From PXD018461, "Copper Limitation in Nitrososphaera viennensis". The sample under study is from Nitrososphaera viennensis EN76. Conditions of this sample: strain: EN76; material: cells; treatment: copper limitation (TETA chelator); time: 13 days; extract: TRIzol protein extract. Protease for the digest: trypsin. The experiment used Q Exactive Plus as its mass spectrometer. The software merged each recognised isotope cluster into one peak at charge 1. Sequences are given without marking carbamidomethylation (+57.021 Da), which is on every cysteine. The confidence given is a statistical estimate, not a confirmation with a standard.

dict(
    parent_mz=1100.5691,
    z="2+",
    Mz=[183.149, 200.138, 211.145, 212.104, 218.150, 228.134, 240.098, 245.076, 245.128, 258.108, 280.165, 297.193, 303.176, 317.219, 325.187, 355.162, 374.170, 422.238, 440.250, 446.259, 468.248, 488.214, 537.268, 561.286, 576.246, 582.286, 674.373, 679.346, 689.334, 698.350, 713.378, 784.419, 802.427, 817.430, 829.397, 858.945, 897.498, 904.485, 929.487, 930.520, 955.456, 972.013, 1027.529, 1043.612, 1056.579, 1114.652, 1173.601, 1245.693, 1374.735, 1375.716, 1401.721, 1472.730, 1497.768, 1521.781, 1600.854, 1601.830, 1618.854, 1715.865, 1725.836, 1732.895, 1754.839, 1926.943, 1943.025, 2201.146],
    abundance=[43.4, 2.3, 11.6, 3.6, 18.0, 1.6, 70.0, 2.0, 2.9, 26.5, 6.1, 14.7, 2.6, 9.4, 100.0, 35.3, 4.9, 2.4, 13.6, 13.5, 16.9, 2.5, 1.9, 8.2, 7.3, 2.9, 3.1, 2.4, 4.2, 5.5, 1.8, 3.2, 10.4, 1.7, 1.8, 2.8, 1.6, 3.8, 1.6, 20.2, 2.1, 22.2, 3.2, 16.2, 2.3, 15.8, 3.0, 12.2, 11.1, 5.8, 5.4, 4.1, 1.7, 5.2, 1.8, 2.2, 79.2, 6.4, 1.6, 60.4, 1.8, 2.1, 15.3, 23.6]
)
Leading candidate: (+42.01)-SQPINPFEMALKQLDEVAK
Posterior probability: 0.99
PTMs: acetylation on the N-terminus | Molecular formula: C98H158N24O31S | Matched intensity: 88% | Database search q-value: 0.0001 | Protein: Glutamate dehydrogenase (gdhA, A0A060HPJ2) | Measured neutral mass: 2199.124 Da | Order not shown by the fragments: S1-Q2
Matched peaks: 183.149 PI-CO internal, 200.138 y2-H2O, 211.145 PI internal, 212.104 NP internal, 218.150 y2, 228.134 IN internal, 240.098 b2-H2O, 245.076 DE internal, 245.128 PF internal, 258.108 b2, 317.219 y3, 325.187 PIN internal, 355.162 b3, 374.170 PFE internal, 422.238 PINP internal, 440.250 a4, 446.259 y4, 468.248 b4, 488.214 NPFE internal, 561.286 y5, 576.246 PFEMA internal, 582.286 b5, 674.373 y6, 679.346 b6, 689.334 PFEMAL internal, 698.350 PINPFE internal, 784.419 y7-H2O, 802.427 y7, 930.520 y8, 955.456 b8, 972.013 y17(2+), 1027.529 b18(2+), 1043.612 y9, 1114.652 y10, 1245.693 y11, 1374.735 y12, 1521.781 y13, 1600.854 y14-H2O, 1601.830 y14-NH3, 1618.854 y14, 1715.865 y15-NH3, 1732.895 y15, 1943.025 y17